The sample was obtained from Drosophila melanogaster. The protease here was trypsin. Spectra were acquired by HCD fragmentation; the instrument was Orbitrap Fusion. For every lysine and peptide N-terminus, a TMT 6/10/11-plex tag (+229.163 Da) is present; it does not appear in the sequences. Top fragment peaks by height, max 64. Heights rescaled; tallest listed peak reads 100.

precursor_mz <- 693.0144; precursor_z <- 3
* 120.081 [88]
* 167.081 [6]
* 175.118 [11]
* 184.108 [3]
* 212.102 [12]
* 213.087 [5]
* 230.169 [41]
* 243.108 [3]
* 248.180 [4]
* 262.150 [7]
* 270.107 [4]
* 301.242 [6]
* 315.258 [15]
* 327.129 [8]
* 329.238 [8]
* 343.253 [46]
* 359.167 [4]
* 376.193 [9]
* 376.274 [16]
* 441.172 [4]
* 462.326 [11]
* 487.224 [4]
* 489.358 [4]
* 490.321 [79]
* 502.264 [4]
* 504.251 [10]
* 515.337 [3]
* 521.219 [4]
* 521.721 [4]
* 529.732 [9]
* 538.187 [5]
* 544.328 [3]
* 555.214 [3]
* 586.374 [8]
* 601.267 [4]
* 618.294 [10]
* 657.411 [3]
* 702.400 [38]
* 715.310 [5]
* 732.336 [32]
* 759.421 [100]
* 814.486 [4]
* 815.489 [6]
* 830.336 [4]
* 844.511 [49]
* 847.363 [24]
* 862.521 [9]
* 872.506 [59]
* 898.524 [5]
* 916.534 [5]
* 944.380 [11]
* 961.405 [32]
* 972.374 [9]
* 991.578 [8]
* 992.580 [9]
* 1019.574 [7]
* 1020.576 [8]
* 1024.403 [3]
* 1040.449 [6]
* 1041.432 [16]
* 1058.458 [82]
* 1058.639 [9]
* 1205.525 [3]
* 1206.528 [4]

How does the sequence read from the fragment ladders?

The precursor, m/z 693.0144 with charge state 3+, has neutral mass 2076.021 Da.

y series, C-terminal residue first, counted from water plus a proton (19.018):
y1 175.118: +156.100 = R
y2 262.150: +87.032 = S
y3 376.193: +114.043 = N
y4 504.251: +128.058 = Q
y5 618.294: +114.043 = N
y6 732.336: +114.042 = N
y7 847.363: +115.027 = D
y8 961.405: +114.042 = N
y9 1058.458: +97.053 = P
y10 1205.525: +147.067 = F
Whole peptide (MH+) minus the last y ion: 871.50 = residues not identified by this step

Stepping through the b ions from the N-terminus, beginning from a proton (1.007):
b1 343.253: +342.246 = L/I with the terminal +229.16
b2 490.321: +147.068 = F
b4 702.400: +212.079 = a gap that may be D + P (this step gives no order)
b5 759.421: +57.021 = G
b6 872.506: +113.085 = L/I
b7 1019.574: +147.068 = F

So far the sequence reads LF<212.079>GLFPNDNNQNSR, with masses in place of the unread parts. I and L are not distinguished.

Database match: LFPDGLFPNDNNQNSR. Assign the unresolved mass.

212.079 Da is PD, whose residues add up to 212.080.
The peptide's calculated mass is 2076.023 Da.

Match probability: 0.99
Fragment ions: 120.081 [Imm-F], 175.118 [y1], 184.108 [internal PN-CO], 212.102 [internal PN], 213.087 [internal PD], 230.169 [whole tag], 243.108 [internal NQ], 262.150 [y2], 270.107 [internal PDG], 315.258 [a1], 327.129 [internal PND], 343.253 [b1], 359.167 [y3-NH3], 376.193 [y3], 441.172 [internal PNDN], 462.326 [a2], 487.224 [y4-NH3], 490.321 [b2], 504.251 [y4], 521.219 [y9-NH3++], 521.721 [y9-NH3++ 13C], 529.732 [y9++], 555.214 [internal PNDNN], 601.267 [y5-NH3], 618.294 [y5], 702.400 [b4], 715.310 [y6-NH3], 732.336 [y6], 759.421 [b5], 830.336 [y7-NH3], 844.511 [a6], 847.363 [y7], 872.506 [b6], 944.380 [y8-NH3], 961.405 [y8], 991.578 [a7], 992.580 [a7 13C], 1019.574 [b7], 1020.576 [b7 13C], 1040.449 [y9-H2O], 1041.432 [y9-NH3], 1058.458 [y9], 1205.525 [y10], 1206.528 [y10 13C]